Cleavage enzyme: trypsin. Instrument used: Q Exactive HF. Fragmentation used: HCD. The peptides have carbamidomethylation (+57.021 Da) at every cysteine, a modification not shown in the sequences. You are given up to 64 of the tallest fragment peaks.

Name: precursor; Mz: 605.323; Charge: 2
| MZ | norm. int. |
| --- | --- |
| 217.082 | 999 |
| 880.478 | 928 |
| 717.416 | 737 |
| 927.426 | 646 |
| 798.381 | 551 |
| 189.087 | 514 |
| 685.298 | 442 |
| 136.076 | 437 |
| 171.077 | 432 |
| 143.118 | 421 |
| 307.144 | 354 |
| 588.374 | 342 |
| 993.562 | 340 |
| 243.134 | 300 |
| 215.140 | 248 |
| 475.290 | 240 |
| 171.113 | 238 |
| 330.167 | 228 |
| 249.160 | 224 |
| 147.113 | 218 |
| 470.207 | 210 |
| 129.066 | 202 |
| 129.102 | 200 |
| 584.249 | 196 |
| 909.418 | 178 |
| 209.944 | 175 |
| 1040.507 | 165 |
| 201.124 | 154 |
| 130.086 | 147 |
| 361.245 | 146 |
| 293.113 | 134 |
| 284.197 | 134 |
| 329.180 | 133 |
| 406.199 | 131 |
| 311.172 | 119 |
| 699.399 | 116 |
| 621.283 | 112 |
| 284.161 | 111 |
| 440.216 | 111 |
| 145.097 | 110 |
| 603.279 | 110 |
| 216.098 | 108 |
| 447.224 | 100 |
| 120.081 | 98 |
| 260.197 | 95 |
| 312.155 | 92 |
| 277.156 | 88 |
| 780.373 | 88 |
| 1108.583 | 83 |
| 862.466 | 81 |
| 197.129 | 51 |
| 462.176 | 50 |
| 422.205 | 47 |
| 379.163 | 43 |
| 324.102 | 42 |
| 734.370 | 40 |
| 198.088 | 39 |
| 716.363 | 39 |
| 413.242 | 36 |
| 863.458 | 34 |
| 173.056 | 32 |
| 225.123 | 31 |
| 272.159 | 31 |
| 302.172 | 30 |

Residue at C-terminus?
Lysine (K).

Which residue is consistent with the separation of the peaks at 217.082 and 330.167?
Spacing 113.085 -> leucine or isoleucine (L/I), residue mass 113.084.

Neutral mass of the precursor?
Neutral mass: 1208.631 Da; formula: (m/z − 1.00728) × 2.

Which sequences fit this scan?
TDLYELNTLK [0.99]

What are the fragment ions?
217.082: b2
880.478: y7
717.416: y6
189.087: a2
136.076: immonium Y
588.374: y5
993.562: y8
243.134: internal EL
215.140: internal TL
475.290: y4
330.167: b3
249.160: internal LY-CO
147.113: y1
129.102: y1-H2O
130.086: y1-NH3
361.245: y3
293.113: internal YE
329.180: internal LNT
406.199: internal LYE
311.172: internal LNT-H2O
699.399: y6-H2O
216.098: internal NT
260.197: y2
312.155: b3-H2O
277.156: internal LY
1108.583: y9
862.466: y7-H2O
197.129: internal TL-H2O
198.088: internal NT-H2O
863.458: y7-NH3
225.123: internal EL-H2O
302.172: a3

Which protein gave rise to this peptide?
Carbon-nitrogen hydrolase (CD630_04870, Q188T2), residues 266 to 275.

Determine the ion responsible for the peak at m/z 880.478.
The ion observed at m/z 880.478 is y7. It represents the last 7 residues (YELNTLK), charge 1+.

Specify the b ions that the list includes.
b2 and b3.